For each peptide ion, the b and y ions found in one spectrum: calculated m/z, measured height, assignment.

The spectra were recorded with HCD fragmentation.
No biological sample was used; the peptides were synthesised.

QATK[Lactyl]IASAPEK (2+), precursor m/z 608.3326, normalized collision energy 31
147.113/45.2 = y1
200.103/29.2 = b2
276.155/17.4 = y2
301.151/24.8 = b3
373.208/100.0 = y3
444.245/23.5 = y4
458.261/23.4 = y8(2+)
508.785/11.9 = y9(2+)
531.277/56.1 = y5
535.280/2.4 = b10(2+)
544.303/47.8 = y10(2+)
602.314/93.5 = y6
715.398/62.6 = y7
915.515/15.9 = y8
1016.562/27.7 = y9
1087.599/1.4 = y10

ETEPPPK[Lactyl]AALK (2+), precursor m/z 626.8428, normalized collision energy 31
147.113/19.3 = y1
231.098/7.7 = b2
260.197/3.3 = y2
331.234/2.0 = y3
350.224/6.1 = y6(2+)
360.140/3.2 = b3
398.750/37.7 = y7(2+)
402.271/6.7 = y4
447.276/100.0 = y8(2+)
497.248/1.3 = b9(2+)
511.798/0.4 = y9(2+)
602.387/2.2 = y5
699.440/32.6 = y6
796.493/51.0 = y7
893.545/80.4 = y8
1022.588/3.3 = y9
1106.573/0.4 = b10

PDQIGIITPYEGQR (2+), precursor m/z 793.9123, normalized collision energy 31
175.119/18.3 = y1
213.087/19.2 = b2
303.178/0.9 = y2
341.146/100.0 = b3
360.199/12.2 = y3
454.230/18.6 = b4
489.242/4.7 = y4
511.251/12.9 = b5
624.335/14.0 = b6
652.305/1.9 = y5
737.419/3.8 = b7
749.358/29.2 = y6
838.467/0.9 = b8
850.405/39.3 = y7
963.489/36.3 = y8
1076.573/17.1 = y9
1133.595/65.1 = y10
1246.679/17.4 = y11
1374.738/1.5 = y12
1489.765/2.2 = y13

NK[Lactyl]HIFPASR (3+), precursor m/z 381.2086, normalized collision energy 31
175.119/11.4 = y1
215.624/36.2 = y4(2+)
226.616/0.3 = b3(2+)
262.151/9.4 = y2
283.158/1.7 = b4(2+)
289.158/1.9 = y5(2+)
315.166/6.1 = b2
333.188/23.5 = y3
356.692/0.6 = b5(2+)
405.219/0.7 = b6(2+)
414.230/3.1 = y7(2+)
430.241/100.0 = y4
452.225/38.7 = b3
484.253/0.3 = b8(2+)
514.288/2.2 = y8(2+)
565.309/20.2 = b4
577.309/8.7 = y5
690.393/3.2 = y6
712.378/4.2 = b5
827.452/0.1 = y7

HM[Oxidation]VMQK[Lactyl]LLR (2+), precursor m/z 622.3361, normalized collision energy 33
175.119/19.5 = y1
258.109/4.1 = b4(2+)
285.102/25.6 = b2
288.203/5.8 = y2
384.170/4.0 = b3
401.287/3.9 = y3
422.196/1.8 = b6(2+)
601.403/8.8 = y4
729.462/13.5 = y5
843.385/3.2 = b6
860.502/51.6 = y6
959.571/100.0 = y7
1106.606/23.1 = y8

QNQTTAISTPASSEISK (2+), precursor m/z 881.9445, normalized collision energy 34
147.113/8.2 = y1
234.145/23.3 = y2
243.109/38.7 = b2
347.229/15.2 = y3
371.167/17.2 = b3
476.271/4.3 = y4
563.304/17.7 = y5
573.263/6.1 = b5
644.300/3.5 = b6
650.336/21.8 = y6
818.425/95.4 = y8
919.473/25.4 = y9
1006.505/100.0 = y10
1119.589/41.9 = y11
1190.626/34.3 = y12
1291.674/25.4 = y13
1392.722/19.4 = y14
1520.780/4.1 = y15

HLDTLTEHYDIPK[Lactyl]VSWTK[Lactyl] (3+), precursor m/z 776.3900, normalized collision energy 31
110.071/50.3 = y1(2+)
219.134/70.4 = y1
251.150/18.9 = b2
320.182/100.0 = y2
366.177/4.5 = b3
467.225/4.7 = b4
474.233/13.4 = b8(2+)
506.261/14.3 = y3
580.309/7.7 = b5
613.278/38.6 = b10(2+)
669.820/16.0 = b11(2+)
681.357/2.6 = b6
718.346/11.0 = b12(2+)
759.385/11.4 = y11(2+)
818.404/10.2 = b13(2+)
867.938/8.1 = b14(2+)
874.430/2.6 = y13(2+)
892.477/4.2 = y6
911.455/5.2 = b15(2+)
947.458/8.9 = b8
981.496/7.6 = y15(2+)
1004.494/4.1 = b16(2+)
1039.010/9.5 = y16(2+)
1055.018/2.9 = b17(2+)
1095.552/42.1 = y17(2+)
1225.548/8.0 = b10
1338.632/38.5 = b11

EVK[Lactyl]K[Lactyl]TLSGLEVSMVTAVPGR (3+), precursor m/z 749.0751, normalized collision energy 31
175.119/41.3 = y1
229.118/8.3 = b2
315.179/3.0 = b4(2+)
329.193/96.1 = y3
422.245/13.1 = b6(2+)
428.262/64.0 = y4
429.234/4.9 = b3
465.761/5.6 = b7(2+)
494.271/3.9 = b8(2+)
499.299/36.0 = y5
600.346/100.0 = y6
615.335/6.8 = b10(2+)
629.350/16.3 = b4
699.415/86.5 = y7
830.455/27.0 = y8
917.487/23.5 = y9
987.536/11.4 = b8
1016.556/12.8 = y10
1100.620/11.0 = b9
1145.598/15.9 = y11

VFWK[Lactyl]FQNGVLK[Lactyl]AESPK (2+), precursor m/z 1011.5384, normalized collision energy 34
147.113/100.0 = y1
244.166/42.5 = y2
247.144/32.4 = b2
331.198/43.3 = y3
531.277/33.0 = y5
540.269/26.4 = b8(2+)
780.408/25.6 = b5
844.477/37.6 = y7
1000.567/34.6 = y9
1114.610/49.8 = y10
1242.669/34.0 = y11
1389.737/82.8 = y12

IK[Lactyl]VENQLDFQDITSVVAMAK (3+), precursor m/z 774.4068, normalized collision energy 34
147.113/100.0 = y1
218.150/31.2 = y2
314.207/55.3 = b2
349.190/61.7 = y3
420.228/72.0 = y4
519.296/35.7 = y5
618.364/43.0 = y6
919.528/32.0 = y9